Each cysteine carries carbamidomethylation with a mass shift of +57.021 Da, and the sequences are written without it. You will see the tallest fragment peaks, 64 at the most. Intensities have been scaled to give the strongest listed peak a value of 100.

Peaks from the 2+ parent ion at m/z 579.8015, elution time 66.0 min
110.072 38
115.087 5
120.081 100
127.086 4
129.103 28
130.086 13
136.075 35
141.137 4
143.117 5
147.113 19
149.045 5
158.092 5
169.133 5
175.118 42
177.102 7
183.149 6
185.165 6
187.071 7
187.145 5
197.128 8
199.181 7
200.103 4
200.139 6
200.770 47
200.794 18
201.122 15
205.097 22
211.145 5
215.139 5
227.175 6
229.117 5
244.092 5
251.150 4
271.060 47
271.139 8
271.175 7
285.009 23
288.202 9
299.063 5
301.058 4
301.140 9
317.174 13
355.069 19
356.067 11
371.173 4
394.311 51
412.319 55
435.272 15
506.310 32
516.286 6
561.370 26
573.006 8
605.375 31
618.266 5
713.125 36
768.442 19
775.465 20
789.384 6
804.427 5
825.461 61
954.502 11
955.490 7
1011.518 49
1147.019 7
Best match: FGEGYVAFLR, 0.99
Modifications: none | Molecular formula: C56H79N13O14 | Precursor error: +1.3 ppm | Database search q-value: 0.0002 | From protein: Uncharacterized protein LOC410829 isoform X1 (LOC410829, A0A7M7MWZ2)
Ions assigned: imm F 120.08, imm Y 136.08, y(1)-NH3 158.09, y(1) 175.12, a(2) 177.10, int. GE 187.07, b(2) 205.10, int. GEG 244.09, y(2)-NH3 271.18, y(2) 288.20, y(3) 435.27, y(4) 506.31, y(5) 605.38, y(6) 768.44, y(7) 825.46, y(8) 954.50, y(9) 1011.52

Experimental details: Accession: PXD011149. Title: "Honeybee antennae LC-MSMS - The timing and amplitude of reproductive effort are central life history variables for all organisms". The sample originates from Apis mellifera. Digest: trypsin. The data come from Q Exactive.